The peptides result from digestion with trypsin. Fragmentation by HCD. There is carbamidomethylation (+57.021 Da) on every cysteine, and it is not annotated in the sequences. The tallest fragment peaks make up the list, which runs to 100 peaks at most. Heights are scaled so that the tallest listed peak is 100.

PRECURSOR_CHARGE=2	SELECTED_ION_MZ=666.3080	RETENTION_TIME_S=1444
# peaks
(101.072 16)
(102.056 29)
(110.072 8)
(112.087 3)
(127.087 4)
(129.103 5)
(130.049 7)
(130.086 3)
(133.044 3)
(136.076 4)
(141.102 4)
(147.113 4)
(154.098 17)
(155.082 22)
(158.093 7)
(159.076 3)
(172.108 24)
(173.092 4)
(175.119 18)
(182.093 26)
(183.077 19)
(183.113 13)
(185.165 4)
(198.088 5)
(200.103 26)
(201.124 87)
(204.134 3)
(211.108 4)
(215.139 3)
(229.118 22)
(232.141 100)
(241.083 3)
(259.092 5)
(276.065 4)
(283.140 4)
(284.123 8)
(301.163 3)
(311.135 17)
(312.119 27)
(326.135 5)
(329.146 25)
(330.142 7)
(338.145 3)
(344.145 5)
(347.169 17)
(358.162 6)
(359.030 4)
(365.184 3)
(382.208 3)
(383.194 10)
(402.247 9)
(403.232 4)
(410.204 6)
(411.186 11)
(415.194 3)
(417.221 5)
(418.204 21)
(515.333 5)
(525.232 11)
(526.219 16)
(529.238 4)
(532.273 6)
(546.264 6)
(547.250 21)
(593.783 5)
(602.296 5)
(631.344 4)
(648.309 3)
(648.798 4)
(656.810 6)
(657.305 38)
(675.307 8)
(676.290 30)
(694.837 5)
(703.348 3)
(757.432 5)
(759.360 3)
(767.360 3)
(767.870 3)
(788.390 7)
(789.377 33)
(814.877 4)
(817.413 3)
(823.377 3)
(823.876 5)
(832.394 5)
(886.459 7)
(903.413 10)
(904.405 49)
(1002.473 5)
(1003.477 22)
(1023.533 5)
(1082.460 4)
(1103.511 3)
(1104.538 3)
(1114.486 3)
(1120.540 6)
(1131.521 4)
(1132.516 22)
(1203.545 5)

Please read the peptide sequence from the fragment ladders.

Neutral precursor mass: 1330.601 Da, from m/z 666.3080 at charge 2+.

Take water plus a proton (19.018) as the start and read the y series from the C-terminus:
y1 175.119: +156.101 = R
y2 232.141: +57.022 = G
y3 347.169: +115.028 = possibly D
y4 418.204: +71.035 = A
y5 547.250: +129.046 = E
y6 676.290: +129.040 = E
y7 789.377: +113.087 = L/I
y8 904.405: +115.028 = D
y9 1003.477: +99.072 = V
y10 1132.516: +129.039 = E
y11 1203.545: +71.029 = A
What remains between the final y ion and the whole peptide (MH+)? 128.06 = Q

b series read N-terminus first; origin at a proton (1.007):
b2 200.103: +199.096 = a gap, perhaps A + Q
b3 329.146: +129.043 = E

Result: QAEVDLEEA[115.028]GR, incomplete where a mass is shown. Read L as L or I.

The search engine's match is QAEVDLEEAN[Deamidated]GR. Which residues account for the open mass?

115.028 = N[Deamidated] (calculated 115.027)
The whole peptide comes to 1330.600 Da, against 1330.601 measured.

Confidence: high, 99%
Peak identities:
101.07 a1
102.06 imm. E
112.09 imm. R-NH3
158.09 y1-NH3
172.11 a2
175.12 y1
182.09 b2-H2O
183.08 b2-NH3
200.10 b2
201.12 EV-CO internal
211.11 EV-H2O internal
229.12 EV internal
232.14 y2
241.08 EE-H2O internal
259.09 EE internal
311.14 b3-H2O
312.12 b3-NH3
326.14 EVD-H2O internal
329.15 b3
330.14 y3-NH3
344.15 EVD internal
347.17 y3
358.16 DLE internal
410.20 b4-H2O
411.19 b4-NH3
418.20 y4
525.23 b5-H2O
526.22 b5-NH3
529.24 y5-H2O
547.25 y5
657.31 precursor-H2O++
676.29 y6
767.36 b7-H2O
789.38 y7
904.41 y8
1003.48 y9
1082.46 b10-H2O
1132.52 y10
1203.55 y11